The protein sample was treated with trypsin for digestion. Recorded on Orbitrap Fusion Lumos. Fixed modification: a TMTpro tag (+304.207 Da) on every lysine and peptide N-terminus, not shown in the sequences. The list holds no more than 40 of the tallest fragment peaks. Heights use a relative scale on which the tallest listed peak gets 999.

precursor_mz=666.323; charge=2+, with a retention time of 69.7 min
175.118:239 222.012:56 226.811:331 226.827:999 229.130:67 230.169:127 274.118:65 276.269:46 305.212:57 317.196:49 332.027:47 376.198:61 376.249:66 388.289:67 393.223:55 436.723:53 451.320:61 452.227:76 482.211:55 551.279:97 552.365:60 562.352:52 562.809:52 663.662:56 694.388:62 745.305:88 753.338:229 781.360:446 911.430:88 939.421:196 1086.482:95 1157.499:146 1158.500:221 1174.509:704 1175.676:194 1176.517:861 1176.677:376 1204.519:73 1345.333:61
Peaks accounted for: 175.118 is y1 +R, 393.223 is y3 +FA, 781.360 is y6 +DSW, 551.279 is b2 +MD, 753.338 is b4 +DS, 939.421 is b5 +W, 1086.482 is b6 +F, 229.130 is y2-NH3, 376.198 is y3-NH3, 305.212 is whole tag
Ranked matches:
- MDDSWFAR, 98%
Mods: only the fixed ones | Theoretical neutral mass: 1330.6301 Da | Explained intensity: 23% | Bonds covered: 5 of 7 | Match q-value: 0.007 | Precursor neutral mass: 1330.631 Da | Order taken from the database: M1-D2, D3-S4